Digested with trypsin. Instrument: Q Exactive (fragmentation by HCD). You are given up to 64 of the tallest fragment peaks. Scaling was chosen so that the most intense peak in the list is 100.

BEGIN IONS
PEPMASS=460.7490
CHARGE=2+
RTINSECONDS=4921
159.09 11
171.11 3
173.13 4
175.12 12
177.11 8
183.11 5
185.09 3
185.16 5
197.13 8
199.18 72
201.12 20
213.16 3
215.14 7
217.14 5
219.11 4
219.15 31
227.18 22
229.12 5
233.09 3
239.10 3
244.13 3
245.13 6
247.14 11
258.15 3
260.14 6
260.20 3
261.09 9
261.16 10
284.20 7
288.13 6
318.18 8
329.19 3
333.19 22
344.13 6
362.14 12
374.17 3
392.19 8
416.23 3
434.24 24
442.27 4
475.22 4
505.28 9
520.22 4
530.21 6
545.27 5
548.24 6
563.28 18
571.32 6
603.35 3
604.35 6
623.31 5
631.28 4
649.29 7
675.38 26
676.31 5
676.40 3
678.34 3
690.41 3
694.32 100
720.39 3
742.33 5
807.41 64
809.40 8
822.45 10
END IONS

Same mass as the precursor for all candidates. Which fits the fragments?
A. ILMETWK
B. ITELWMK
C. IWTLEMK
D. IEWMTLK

Choice A (ILMETWK). b and y ions matched: 6 for A, 2 for B, 1 for C and 2 for D.

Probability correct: 99%
Peak identities:
| m/z | ion |
|---|---|
| 694.32 | y(5) |
| 199.18 | a(2) |
| 807.41 | y(6) |
| 434.24 | y(3) |
| 333.19 | y(2) |
| 227.18 | b(2) |
| 563.28 | y(4) |
| 362.14 | int(MET) |
| 159.09 | immonium W |
| 261.09 | int(ME) |
| 288.13 | int(TW) |
| 245.13 | int(LM) |
| 260.14 | int(TW-CO) |
| 344.13 | int(MET-H2O) |
| 676.31 | y(5)-H2O |
| 217.14 | int(LM-CO) |
| 545.27 | y(4)-H2O |
| 475.22 | int(LMET) |
| 416.23 | y(3)-H2O |
| 233.09 | int(ME-CO) |
| 374.17 | int(LME) |
Likely interfering peptide: VFAVLMNK/2 at m/z 461.27, with b(2) 247.14, y(2) 261.16, b(3) 318.18, y(3) 392.19, y(4) 505.28, y(5) 604.35, y(6) 675.38, y(7) 822.45